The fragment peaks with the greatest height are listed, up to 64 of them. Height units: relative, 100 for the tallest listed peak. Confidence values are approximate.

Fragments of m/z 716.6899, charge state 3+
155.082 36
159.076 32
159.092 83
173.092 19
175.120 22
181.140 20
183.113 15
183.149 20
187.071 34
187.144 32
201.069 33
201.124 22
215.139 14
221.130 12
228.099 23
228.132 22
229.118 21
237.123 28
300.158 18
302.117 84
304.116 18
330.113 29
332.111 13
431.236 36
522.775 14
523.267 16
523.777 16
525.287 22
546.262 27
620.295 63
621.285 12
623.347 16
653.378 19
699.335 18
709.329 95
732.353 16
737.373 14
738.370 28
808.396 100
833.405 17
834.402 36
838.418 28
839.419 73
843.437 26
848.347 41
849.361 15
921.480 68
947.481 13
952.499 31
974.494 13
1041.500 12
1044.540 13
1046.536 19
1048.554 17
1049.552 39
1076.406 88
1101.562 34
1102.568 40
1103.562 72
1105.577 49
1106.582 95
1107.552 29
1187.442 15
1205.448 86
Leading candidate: DALEK[+114.0429]NQQWLVYDQQR
Certainty: 99%
Could also be: none close
PTMs: a diglycine remnant of ubiquitin on K5; Monoisotopic mass: 2147.0396 Da; Matched intensity: 26%; Backbone bonds with an ion: 9 of 15; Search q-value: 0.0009; Protein: Centrosomal protein of 55 kDa (CEP55, Q53EZ4); Protein's organism: Homo sapiens; Measured neutral mass: 2147.048 Da
Explained peaks: a(2) (159.076) | immonium W (159.092) | y(1) (175.120) | b(2) (187.071) | b(3) (300.158) | y(3) (431.236) | y(4) (546.262) | y(5) (709.329) | y(6) (808.396) | y(7) (921.480) | b(8) (1041.500) | y(8) (1107.552)

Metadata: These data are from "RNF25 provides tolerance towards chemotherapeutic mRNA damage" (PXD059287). Derived from Homo sapiens. Conditions of this sample: strain: HAP1; material: cells; dose: 5 µM; time: 4 hours; extract: diGly (ubiquitin remnant) peptide enrichment. Proteolysis: trypsin. Spectra were acquired by HCD fragmentation; the instrument was Q Exactive Plus.